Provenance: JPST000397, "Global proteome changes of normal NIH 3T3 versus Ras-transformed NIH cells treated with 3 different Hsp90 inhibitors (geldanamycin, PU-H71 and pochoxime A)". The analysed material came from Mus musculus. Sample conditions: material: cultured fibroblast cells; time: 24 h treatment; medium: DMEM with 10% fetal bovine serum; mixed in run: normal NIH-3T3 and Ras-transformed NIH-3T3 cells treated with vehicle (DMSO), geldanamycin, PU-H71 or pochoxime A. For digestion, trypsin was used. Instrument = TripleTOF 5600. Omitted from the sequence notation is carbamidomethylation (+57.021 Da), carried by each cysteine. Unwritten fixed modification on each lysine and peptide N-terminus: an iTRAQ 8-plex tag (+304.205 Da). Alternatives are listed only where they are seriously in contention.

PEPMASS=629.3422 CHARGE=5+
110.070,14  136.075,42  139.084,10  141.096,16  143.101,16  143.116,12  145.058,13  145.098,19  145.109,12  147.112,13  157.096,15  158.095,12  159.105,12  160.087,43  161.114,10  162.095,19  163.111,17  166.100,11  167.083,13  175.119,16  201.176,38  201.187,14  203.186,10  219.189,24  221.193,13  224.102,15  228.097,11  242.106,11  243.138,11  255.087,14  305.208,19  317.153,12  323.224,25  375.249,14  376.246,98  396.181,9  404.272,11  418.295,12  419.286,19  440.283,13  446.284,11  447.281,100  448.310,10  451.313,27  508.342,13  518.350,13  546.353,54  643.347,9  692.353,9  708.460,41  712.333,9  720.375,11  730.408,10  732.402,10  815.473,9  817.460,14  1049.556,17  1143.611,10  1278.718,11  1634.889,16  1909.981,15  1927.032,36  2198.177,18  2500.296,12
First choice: AAVPSGASTGIYEALELRDNDKTR [fairly high, 90%]
Mods: only the fixed ones
Formula: C121[13C]14H224N38[15N]2O45
Calculated monoisotopic mass: 3141.6880 Da
Precursor error: -4.2 ppm
Explained intensity: 40%
Backbone bonds with an ion: 9 of 23
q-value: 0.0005
Observed mass: 3141.675 Da
Order not shown by the fragments: S5-S8, T9-I11, Y12-E13, A14-D21, K22-T23
Peaks accounted for:
m/z 136.075: immonium Y
m/z 158.095: y1-NH3
m/z 175.119: y1
m/z 376.246: b1
m/z 419.286: a2
m/z 447.281: b2
m/z 546.353: b3
m/z 708.460: y3
m/z 1634.889: y11
m/z 1909.981: y13-NH3
m/z 1927.032: y13
m/z 2198.177: y16
m/z 2500.296: y20